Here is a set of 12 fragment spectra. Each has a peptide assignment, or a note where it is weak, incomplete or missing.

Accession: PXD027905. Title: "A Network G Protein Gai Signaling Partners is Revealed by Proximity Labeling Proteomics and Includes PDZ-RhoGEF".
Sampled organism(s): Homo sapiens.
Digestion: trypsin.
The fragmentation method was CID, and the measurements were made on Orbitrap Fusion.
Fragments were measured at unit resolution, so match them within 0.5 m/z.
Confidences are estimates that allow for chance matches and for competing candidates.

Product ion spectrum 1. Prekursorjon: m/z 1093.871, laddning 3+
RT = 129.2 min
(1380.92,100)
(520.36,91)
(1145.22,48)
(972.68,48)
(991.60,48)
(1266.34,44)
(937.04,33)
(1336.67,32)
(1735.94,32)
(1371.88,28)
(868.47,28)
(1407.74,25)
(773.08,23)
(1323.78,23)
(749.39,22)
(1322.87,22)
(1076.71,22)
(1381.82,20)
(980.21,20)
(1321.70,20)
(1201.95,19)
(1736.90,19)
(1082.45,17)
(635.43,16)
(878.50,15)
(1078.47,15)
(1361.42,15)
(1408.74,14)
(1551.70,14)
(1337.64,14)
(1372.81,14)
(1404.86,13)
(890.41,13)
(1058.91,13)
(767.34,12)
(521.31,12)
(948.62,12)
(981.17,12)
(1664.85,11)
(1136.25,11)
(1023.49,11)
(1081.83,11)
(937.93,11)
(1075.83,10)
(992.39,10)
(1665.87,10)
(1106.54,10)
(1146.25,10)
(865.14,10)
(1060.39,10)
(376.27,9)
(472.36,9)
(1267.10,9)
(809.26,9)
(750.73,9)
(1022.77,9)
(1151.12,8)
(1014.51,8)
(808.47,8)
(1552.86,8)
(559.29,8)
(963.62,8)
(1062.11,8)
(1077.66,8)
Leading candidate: [TMT6plex]-LESPSFTGTGDTEIAHATEDLENN[Deamidated]GSK[TMT6plex] - 0.98
Theoretical neutral mass: 3278.5832 Da
Peak assignments: y1 376.27, b2 472.36, y3 520.36, y3 isotope 521.31, b3 559.29, y4 635.43, y5 749.39, y12++ 773.08, y13++ 808.47, y14++ 865.14, b15++ 868.47, y6 878.50, b6 890.41, b16++ 937.04, a7 or b17-H2O++ 963.62, b17++ 972.68, y16++ 980.21, y7 or b7 991.60, b18++ 1023.49, y8 1106.54, b20-H2O++ or y20-H2O++ 1136.25, y20++ or b20++ 1145.22, b21++ 1201.95, b22++ 1266.34, b11 1321.70, y10 1336.67, y10 isotope 1337.64, y24++ 1361.42, b24-H2O++ 1371.88, b24++ 1380.92, y25++ 1404.86, y11 1407.74, y11 isotope 1408.74, b13 1551.70, b13 isotope 1552.86, b14 1664.85, b14 isotope 1665.87, b15 1735.94, b15 isotope 1736.90

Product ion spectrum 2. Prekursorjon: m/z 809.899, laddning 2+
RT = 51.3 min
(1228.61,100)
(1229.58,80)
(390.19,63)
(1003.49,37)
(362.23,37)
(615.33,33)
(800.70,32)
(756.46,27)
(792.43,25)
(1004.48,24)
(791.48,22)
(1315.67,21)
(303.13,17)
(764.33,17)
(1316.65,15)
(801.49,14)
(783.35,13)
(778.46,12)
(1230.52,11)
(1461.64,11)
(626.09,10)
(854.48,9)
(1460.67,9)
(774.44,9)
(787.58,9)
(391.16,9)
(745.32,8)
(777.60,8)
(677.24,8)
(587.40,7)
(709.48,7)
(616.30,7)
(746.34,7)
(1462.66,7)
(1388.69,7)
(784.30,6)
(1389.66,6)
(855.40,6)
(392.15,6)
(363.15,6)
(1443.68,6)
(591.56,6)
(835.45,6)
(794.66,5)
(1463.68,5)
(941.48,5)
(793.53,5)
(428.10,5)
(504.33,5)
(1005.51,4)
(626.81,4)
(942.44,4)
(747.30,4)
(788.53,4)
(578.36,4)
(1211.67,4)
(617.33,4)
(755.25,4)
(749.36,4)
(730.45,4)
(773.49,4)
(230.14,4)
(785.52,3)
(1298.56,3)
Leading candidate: [TMT6plex]-C[Carbamidomethyl]PQPAASSASEQR with an M+1 precursor - 0.99
Theoretical neutral mass: 1616.7780 Da
Peak assignments: y2 303.13, a1 362.23, b1 390.19, b1 isotope 391.16, a3 587.40, b3 615.33, b3 isotope 616.30, y6 677.24, y7 764.33, b5 783.35, b5 isotope 784.30, parent-H2O++ 800.70, y8 835.45, b6 854.48, b6 isotope 855.40, b7 941.48, y10 1003.49, y10 isotope 1004.48, y12-NH3 1211.67, y12 1228.61, y12 isotope 1229.58, b11-NH3 1298.56, b11 1315.67, b11 isotope 1316.65, b12 1443.68

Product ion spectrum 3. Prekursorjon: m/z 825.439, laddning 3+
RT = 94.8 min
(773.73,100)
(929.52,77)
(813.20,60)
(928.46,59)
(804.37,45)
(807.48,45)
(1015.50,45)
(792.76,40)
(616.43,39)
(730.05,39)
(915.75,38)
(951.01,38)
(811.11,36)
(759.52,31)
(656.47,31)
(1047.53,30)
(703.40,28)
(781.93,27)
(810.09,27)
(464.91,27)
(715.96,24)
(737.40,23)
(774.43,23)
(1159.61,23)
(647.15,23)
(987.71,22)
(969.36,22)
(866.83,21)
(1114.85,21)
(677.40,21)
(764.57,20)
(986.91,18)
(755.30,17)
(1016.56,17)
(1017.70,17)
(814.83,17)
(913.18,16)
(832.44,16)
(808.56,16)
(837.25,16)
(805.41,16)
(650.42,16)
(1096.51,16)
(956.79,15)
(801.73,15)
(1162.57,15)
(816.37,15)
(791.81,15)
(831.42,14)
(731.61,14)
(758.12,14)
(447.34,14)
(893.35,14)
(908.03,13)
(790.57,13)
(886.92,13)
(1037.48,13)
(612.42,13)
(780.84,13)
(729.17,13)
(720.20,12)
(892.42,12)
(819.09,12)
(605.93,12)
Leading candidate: [TMT6plex]-RLIPNATGTGTFSPGASPGSEAR with an M+1 precursor - 0.99
Theoretical neutral mass: 2472.2924 Da
Peak assignments: y10++ 464.91, b10++ 605.93, b3 612.42, y6 616.43, b11++ 656.47, y7 703.40, b12++ 730.05, b13++ 773.73, y8 774.43, y17++ 790.57, b14-H2O++ 813.20, y9 831.42, y10 928.46, b17++ 929.52, y11 1015.50, y11 isotope 1016.56, b21++ 1114.85, y12 1162.57

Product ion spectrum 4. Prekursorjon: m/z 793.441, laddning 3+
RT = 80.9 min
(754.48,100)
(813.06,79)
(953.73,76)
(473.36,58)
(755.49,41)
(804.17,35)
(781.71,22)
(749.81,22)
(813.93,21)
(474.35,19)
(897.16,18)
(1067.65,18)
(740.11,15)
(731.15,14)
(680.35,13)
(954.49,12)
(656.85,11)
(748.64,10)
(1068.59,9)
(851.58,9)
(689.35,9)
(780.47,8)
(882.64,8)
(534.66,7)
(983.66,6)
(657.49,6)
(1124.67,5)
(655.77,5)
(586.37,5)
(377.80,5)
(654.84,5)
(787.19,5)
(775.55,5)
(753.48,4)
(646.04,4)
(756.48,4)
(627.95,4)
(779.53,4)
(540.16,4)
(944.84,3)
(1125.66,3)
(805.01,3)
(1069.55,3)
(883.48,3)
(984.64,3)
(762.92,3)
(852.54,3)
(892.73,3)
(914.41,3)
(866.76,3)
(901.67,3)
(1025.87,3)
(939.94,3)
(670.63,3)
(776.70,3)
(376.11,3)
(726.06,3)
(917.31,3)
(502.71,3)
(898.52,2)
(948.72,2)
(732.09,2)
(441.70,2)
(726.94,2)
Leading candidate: [TMT6plex]-VHQSVATDGPSSTQPALPK[TMT6plex] - 0.99
Theoretical neutral mass: 2377.3007 Da | Cleavage: one end was not made by the enzyme
Peak assignments: y5++ 377.80, y2 473.36, y2 isotope 474.35, y3 586.37, y10++ 627.95, b11++ 654.84, y11++ 656.85, y4 657.49, b12-H2O++ 689.35, b13-H2O++ 740.11, y5 754.48, y5 isotope 755.49, b5 780.47, b14-H2O++ 804.17, b14++ 813.06, b6 851.58, b6 isotope 852.54, y6 882.64, y6 isotope 883.48, b16++ 897.16, b17++ 953.73, y7 983.66, y7 isotope 984.64, b8 1067.65, b8 isotope 1068.59, b9 1124.67, b9 isotope 1125.66

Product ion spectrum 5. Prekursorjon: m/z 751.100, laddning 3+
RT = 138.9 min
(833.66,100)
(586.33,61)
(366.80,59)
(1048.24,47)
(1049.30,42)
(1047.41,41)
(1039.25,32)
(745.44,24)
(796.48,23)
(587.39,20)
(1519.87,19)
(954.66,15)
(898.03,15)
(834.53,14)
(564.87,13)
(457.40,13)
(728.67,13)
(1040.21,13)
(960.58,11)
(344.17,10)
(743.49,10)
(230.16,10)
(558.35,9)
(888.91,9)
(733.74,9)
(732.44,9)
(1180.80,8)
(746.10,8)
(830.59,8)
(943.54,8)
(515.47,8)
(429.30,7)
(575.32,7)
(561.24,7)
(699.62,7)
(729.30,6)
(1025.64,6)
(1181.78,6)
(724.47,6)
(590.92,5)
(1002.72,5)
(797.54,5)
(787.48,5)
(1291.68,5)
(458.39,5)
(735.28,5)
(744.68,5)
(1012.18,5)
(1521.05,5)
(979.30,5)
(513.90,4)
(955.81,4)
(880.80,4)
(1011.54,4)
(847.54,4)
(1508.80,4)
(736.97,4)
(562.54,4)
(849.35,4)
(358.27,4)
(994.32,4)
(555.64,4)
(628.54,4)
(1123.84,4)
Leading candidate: [TMT6plex]-NLEPIFQGYIDSLK[TMT6plex]R - 0.99
Theoretical neutral mass: 2250.2778 Da | Cleavage: one end was not made by the enzyme
Peak assignments: b1 344.17, y4++ 366.80, a2 429.30, b2 457.40, b2 isotope 458.39, a3 558.35, y7++ 562.54, b8++ 564.87, b3 586.33, b3 isotope 587.39, y8++ 590.92, y10++ 728.67, y4 732.44, parent-H2O+++ 745.44, b5 796.48, b5 isotope 797.54, y12++ 833.66, y5 847.54, y13-H2O++ 888.91, y13++ 898.03, b6 943.54, y14++ 954.66, y6 960.58, b14++ 1039.25, y8 1180.80, y8 isotope 1181.78, b9 1291.68, b11 1519.87, b11 isotope 1521.05

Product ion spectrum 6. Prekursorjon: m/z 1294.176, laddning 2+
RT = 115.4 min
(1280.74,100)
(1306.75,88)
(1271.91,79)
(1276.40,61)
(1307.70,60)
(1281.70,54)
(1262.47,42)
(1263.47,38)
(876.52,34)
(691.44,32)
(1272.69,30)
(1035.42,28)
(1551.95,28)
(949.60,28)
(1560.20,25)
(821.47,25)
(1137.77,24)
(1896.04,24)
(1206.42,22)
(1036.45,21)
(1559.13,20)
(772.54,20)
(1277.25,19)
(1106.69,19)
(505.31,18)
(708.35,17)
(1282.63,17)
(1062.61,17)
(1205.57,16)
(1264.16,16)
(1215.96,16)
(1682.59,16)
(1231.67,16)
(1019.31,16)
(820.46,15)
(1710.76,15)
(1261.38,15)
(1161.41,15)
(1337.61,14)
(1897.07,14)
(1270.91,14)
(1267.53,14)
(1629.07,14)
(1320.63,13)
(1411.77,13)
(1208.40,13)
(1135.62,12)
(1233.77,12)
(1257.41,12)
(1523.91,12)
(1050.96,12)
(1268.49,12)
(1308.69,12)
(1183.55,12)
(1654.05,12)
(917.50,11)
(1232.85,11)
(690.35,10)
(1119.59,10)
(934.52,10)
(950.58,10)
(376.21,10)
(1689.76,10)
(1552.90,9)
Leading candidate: [TMT6plex]-RTFLETSTDTAVTNEWEK[TMT6plex] with an M+1 precursor - 0.98
Theoretical neutral mass: 2585.3379 Da
Peak assignments: y1 376.21, y2 505.31, y3 691.44, y4 820.46, b5 876.52, y5-NH3 917.50, y5 934.52, a6 949.60, a8 1137.77, y8 1205.57, b9 1280.74, b9 isotope 1281.70, y9 1306.75, y9 isotope 1307.70, a12 1523.91, b12 1551.95, b12 isotope 1552.90, y13 1710.76, b15 1896.04, b15 isotope 1897.07

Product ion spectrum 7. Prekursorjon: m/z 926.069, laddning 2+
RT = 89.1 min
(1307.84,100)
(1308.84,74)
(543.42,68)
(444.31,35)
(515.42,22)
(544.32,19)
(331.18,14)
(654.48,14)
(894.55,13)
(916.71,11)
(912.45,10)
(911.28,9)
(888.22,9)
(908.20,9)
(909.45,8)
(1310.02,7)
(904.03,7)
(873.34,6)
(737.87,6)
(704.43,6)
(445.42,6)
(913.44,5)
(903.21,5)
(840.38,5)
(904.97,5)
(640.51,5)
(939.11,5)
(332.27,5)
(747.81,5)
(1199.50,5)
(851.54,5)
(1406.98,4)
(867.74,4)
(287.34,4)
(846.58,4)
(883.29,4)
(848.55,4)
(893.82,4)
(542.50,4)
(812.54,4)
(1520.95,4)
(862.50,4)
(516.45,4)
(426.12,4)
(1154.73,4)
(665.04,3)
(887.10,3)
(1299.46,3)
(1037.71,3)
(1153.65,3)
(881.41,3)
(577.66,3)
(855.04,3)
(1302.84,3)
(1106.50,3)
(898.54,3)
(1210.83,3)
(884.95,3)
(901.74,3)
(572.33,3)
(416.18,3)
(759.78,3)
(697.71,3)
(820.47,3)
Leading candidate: [TMT6plex]-TLVPGPPGSSRPVK[TMT6plex] with an M+1 precursor - 0.99
Theoretical neutral mass: 1849.1191 Da
Peak assignments: b1 331.18, b2 444.31, b2 isotope 445.42, a3 515.42, b3 543.42, b3 isotope 544.32, y3 572.33, b4 640.51, y11++ 654.48, parent-H2O++ 916.71, y9 1153.65, y10 1210.83, y11 1307.84, y11 isotope 1308.84, y12 1406.98

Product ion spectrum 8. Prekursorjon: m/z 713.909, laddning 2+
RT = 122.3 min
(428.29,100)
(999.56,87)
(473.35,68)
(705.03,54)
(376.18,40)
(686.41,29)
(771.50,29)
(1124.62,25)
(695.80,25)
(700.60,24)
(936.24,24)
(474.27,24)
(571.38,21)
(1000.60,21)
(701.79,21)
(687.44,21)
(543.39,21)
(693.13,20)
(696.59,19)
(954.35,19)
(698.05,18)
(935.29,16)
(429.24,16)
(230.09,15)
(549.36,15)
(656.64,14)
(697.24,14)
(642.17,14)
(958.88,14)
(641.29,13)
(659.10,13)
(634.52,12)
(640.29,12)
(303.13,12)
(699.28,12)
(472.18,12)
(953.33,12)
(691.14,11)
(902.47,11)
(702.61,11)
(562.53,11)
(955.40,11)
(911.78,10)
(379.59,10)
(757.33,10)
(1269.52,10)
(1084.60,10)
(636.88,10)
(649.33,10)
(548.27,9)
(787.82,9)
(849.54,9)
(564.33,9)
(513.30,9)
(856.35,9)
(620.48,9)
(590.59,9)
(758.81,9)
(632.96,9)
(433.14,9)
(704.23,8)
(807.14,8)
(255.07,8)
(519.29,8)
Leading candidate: [TMT6plex]-LEVAELN[Deamidated]GVPR - 0.99
Theoretical neutral mass: 1425.8030 Da
Peak assignments: y2-NH3 255.07, y4 428.29, y4 isotope 429.24, b2 472.18, a3 or y5 543.39, b3 571.38, parent-H2O++ 705.03, b5 771.50, y8 856.35, b7 999.56, b7 isotope 1000.60, y10 1084.60

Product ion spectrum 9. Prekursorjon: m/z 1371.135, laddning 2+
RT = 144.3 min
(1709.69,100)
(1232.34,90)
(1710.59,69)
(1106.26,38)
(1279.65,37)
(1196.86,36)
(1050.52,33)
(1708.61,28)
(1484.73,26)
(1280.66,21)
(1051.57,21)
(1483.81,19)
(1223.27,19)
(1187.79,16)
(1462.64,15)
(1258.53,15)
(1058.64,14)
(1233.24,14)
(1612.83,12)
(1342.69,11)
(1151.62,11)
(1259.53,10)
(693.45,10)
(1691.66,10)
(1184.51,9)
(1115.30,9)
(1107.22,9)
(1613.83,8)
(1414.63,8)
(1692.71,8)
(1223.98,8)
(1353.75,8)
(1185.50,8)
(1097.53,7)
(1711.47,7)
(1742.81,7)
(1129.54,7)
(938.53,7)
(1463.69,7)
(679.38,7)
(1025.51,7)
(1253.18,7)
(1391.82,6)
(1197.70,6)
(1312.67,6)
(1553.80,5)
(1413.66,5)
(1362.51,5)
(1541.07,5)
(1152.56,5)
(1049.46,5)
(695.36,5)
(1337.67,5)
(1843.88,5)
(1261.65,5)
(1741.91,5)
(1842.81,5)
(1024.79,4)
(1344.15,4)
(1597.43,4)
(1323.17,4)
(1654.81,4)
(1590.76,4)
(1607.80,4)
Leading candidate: [TMT6plex]-AYSQEEITQGFEETGDTLYAPY - 0.90
Theoretical neutral mass: 2740.2595 Da | Cleavage: one end was not made by the enzyme
Peak assignments: b4 679.38, b7 1050.52, b7 isotope 1051.57, y10 1129.54, b8 1151.62, b8 isotope 1152.56, y11 1258.53, y11 isotope 1259.53, b9-H2O 1261.65, b9 1279.65, b9 isotope 1280.66, y13 1462.64, y13 isotope 1463.69, b11 1483.81, y14 1590.76, b12 1612.83, b12 isotope 1613.83, y15 1691.66, y15 isotope 1692.71, b13 1741.91, b14 1842.81, b14 isotope 1843.88

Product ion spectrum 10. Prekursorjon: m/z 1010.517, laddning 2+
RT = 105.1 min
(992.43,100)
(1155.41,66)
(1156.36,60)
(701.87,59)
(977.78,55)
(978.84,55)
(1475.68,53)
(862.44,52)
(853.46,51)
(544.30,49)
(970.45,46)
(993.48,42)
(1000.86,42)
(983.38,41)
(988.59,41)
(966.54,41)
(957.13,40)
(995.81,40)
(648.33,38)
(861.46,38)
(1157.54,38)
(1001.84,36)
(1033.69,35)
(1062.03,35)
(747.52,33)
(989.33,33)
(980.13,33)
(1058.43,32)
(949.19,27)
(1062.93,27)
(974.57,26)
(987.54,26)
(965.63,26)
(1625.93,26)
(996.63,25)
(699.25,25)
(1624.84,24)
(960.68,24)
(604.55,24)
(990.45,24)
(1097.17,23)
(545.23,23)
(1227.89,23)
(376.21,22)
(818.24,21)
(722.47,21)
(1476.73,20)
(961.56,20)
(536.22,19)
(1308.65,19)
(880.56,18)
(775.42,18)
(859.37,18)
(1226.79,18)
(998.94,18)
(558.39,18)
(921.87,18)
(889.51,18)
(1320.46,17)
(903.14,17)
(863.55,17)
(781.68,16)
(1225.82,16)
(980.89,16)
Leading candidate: [TMT6plex]-QADSVEQAVYYC[Carbamidomethyl]K[TMT6plex] with an M+1 precursor - 0.99
Theoretical neutral mass: 2018.0185 Da
Peak assignments: y1 376.21, y2 536.22, b3 544.30, b3 isotope 545.23, y3 699.25, b6 859.37, y4 862.44, y4 isotope 863.55, b7 987.54, parent-H2O++ 1000.86, b8 1058.43, b10 1320.46, y10 1475.68, y10 isotope 1476.73

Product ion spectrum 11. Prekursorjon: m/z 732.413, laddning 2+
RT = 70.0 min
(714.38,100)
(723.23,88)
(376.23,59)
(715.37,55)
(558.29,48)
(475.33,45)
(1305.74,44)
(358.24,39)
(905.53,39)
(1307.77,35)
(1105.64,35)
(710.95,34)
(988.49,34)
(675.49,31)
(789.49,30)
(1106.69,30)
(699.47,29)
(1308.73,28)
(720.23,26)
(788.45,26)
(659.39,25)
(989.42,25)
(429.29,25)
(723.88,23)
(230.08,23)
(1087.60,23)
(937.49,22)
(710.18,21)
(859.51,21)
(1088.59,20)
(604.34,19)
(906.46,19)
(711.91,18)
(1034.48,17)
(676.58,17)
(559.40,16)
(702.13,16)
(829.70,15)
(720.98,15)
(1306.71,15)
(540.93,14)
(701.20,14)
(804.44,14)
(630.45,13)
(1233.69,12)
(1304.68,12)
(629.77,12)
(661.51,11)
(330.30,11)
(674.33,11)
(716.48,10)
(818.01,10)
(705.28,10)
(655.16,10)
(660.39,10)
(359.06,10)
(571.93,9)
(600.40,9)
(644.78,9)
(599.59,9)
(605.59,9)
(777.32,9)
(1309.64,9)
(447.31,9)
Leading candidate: [TMT6plex]-QAETEAEVK[TMT6plex] with an M+1 precursor - 0.99
Theoretical neutral mass: 1461.8081 Da
Peak assignments: a1 330.30, b1 358.24, b1 isotope 359.06, y1 376.23, b2 429.29, y2 475.33, b3 558.29, b3 isotope 559.40, y3 604.34, b4 659.39, b4 isotope 660.39, y4 675.49, y4 isotope 676.58, parent-H2O++ 723.23, b5 788.45, y5 804.44, b6 859.51, y6 905.53, y6 isotope 906.46, b7 988.49, b7 isotope 989.42, y7 1034.48, b8 1087.60, y8 1105.64, y8 isotope 1106.69

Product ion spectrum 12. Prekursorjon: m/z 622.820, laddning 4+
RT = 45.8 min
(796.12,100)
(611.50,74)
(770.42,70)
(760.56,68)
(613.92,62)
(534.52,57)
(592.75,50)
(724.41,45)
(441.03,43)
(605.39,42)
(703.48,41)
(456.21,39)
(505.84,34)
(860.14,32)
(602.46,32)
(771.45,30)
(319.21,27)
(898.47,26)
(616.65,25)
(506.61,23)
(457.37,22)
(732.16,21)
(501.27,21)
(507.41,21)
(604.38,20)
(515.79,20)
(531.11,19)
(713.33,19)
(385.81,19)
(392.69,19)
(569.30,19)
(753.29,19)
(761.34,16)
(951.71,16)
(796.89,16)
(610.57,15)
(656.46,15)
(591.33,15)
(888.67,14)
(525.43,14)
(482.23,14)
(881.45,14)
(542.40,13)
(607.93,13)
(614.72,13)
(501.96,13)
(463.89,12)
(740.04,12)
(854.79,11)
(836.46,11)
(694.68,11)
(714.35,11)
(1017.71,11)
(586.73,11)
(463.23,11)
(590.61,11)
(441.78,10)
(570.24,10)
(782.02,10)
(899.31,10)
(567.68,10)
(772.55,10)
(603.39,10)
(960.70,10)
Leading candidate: [TMT6plex]-AGAGR[Methyl]GAPEGPGPSGGAQGGSIHSGR - 0.75
Peak assignments: y3 319.21, y4 456.21, b9++ 505.84, b10++ 534.52, y5 569.30, y20+++ 592.75, b12++ 611.50, y6 or b5 656.46, b14++ 703.48, y7 or b6 713.33, b15++ 732.16, y17++ 740.04, b24+++ or y8-NH3 753.29, b16++ 760.56, y8 770.42, y8 isotope 771.45, b17++ 796.12, b18++ 860.14, b8 or y9-NH3 881.45, y20++ or b19++ 888.67, y9 898.47, y9 isotope 899.31, b21++ 960.70